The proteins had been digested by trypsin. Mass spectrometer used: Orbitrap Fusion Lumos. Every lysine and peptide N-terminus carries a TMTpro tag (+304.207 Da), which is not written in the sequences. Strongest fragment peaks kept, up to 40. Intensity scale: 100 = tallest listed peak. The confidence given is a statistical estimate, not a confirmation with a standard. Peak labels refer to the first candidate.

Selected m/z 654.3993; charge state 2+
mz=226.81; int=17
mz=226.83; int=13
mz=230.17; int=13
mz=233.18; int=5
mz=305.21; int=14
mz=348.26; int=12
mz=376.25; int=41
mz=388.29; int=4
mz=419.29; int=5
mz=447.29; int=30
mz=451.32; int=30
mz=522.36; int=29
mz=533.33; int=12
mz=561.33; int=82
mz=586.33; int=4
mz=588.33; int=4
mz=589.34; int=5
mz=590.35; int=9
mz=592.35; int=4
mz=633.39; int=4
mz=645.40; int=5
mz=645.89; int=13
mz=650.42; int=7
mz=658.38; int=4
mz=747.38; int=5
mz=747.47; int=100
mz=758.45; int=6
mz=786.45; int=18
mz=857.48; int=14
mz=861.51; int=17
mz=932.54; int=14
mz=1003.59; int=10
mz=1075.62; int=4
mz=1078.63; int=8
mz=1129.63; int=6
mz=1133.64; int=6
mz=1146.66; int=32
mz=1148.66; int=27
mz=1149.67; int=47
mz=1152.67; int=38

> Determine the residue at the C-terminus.
It is lysine (K).

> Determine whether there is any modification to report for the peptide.
No.

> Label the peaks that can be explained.
| m/z | ion |
|---|---|
| 451.32 | y1 |
| 522.36 | y2 |
| 650.42 | y3 |
| 747.47 | y4 |
| 861.51 | y5 |
| 932.54 | y6 |
| 376.25 | b1 |
| 447.29 | b2 |
| 561.33 | b3 |
| 658.38 | b4 |
| 786.45 | b5 |
| 857.48 | b6 |
| 633.39 | y3-NH3 |
| 348.26 | a1 |
| 419.29 | a2 |
| 533.33 | a3 |
| 758.45 | a5 |
| 645.40 | prec-H2O²⁺ |
| 645.89 | prec-NH3²⁺ |
| 305.21 | whole tag |

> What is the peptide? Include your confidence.
1) AANPQAK (confidence 99%)